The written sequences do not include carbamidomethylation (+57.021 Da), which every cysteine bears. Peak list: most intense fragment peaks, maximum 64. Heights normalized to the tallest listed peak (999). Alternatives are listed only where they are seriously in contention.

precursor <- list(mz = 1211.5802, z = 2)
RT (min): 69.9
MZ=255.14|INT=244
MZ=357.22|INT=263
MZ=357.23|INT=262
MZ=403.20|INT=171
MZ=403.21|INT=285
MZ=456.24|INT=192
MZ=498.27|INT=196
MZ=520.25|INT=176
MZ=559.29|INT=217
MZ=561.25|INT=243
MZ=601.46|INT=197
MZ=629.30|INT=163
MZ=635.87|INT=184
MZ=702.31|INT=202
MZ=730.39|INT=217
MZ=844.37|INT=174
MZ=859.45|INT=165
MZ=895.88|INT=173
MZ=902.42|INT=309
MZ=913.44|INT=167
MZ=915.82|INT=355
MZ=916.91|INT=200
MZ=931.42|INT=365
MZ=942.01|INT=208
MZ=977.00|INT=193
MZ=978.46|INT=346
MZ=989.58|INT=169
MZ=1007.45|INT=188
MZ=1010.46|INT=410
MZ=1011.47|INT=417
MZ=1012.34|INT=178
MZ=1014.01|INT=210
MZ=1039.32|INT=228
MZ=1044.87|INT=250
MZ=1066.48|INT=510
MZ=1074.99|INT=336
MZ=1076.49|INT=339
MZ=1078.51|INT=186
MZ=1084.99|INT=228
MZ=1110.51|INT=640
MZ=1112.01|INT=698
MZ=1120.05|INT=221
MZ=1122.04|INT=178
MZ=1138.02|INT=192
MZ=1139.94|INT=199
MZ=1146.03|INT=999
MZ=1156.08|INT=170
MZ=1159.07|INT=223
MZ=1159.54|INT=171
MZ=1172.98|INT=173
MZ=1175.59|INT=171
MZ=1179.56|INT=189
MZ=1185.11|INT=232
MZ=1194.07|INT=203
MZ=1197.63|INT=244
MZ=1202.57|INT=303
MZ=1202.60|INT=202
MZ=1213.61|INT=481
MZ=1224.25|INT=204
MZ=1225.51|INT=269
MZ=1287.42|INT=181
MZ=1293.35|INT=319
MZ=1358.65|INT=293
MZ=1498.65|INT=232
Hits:
#1 SLRDDYEVSCPELDQLVEAAL 50%
Observed mass: 2421.146 Da
Peak annotations: 357.22 [b3], 403.21 [y4], 895.88 [b15-NH3^2], 978.46 [b8], 1010.46 [b17^2], 1066.48 [b18-NH3^2], 1074.99 [b18^2], 1110.51 [b19^2], 1146.03 [b20^2], 1159.54 [y20-NH3^2], 1197.63 [y11], 1202.57 [precursor-H2O^2], 1225.51 [b10]

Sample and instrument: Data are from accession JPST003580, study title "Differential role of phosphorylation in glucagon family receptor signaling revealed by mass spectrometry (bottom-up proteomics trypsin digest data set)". The sample material stems from Homo sapiens. The protease here was trypsin.